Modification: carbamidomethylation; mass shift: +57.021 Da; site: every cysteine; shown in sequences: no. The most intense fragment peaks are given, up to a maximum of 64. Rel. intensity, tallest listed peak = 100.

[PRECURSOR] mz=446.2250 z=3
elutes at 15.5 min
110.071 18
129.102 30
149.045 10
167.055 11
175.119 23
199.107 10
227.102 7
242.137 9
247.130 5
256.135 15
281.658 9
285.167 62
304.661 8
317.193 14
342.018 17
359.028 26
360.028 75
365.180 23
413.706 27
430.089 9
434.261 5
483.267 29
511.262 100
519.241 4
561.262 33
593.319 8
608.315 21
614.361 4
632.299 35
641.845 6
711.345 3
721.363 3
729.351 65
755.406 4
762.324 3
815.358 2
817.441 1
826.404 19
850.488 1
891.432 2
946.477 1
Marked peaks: y1 = 175.119 | PE-28 internal = 199.107 | PE internal = 227.102 | b4-18(2+) = 247.130 | b4(2+) = 256.135 | b2 = 285.167 | b5(2+) = 304.661 | y3 = 317.193 | y7(2+) = 365.180 | y8(2+) = 413.706 | a4 = 483.267 | b4 = 511.262 | y5 = 561.262 | b5 = 608.315 | y6 = 632.299 | y7-18 = 711.345 | y7 = 729.351 | y8 = 826.404 | b8 = 891.432
Assignment: RQPEPPADEAAR (confident)
Elemental formula: C55H89N19O20; Precursor mass error: +0.0 ppm; Backbone bonds with an ion: 8 of 11; Neutral mass: 1335.653 Da; Order not fixed by the main ion series: R1-Q2, P3-E4

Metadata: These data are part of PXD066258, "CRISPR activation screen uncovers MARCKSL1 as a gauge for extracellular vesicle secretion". Taxon: Homo sapiens. Digestion was done with trypsin. Frag. method: HCD.